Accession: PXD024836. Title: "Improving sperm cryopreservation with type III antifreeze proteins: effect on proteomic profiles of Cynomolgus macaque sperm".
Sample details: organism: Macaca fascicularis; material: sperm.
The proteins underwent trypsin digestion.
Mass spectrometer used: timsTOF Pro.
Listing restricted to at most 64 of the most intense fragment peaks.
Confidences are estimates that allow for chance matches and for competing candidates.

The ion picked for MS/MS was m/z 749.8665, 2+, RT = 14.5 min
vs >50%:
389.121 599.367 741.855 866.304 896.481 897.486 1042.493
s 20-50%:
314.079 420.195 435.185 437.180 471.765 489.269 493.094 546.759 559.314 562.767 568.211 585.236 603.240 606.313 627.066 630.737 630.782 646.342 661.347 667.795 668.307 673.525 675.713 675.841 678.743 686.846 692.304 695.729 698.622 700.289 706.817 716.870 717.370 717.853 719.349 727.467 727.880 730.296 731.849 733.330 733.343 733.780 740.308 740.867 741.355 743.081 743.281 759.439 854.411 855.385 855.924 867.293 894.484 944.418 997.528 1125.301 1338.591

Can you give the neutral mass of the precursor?
The value is 1497.718 Da, the product of (m/z − 1.00728) and 2.

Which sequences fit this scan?
C[Carbamidomethyl]NNLTHLSLANNK
How sure: 0.99

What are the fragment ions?
559.31 -> y5, 646.34 -> y6, 759.44 -> y7, 896.48 -> y8, 997.53 -> y9, 389.12 -> b3, 603.24 -> b5, 740.31 -> b6, 562.77 -> b10²⁺, 661.35 -> y12-NH3²⁺, 585.24 -> b5-H2O, 668.31 -> b12-NH3²⁺, 740.87 -> prec-H2O²⁺, 741.36 -> prec-NH3²⁺, 897.49 -> y8+i

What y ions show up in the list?
y5, y6, y7, y8 and y9.

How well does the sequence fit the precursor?
The m/z calculates to 749.8752, so the error is -11.6 ppm.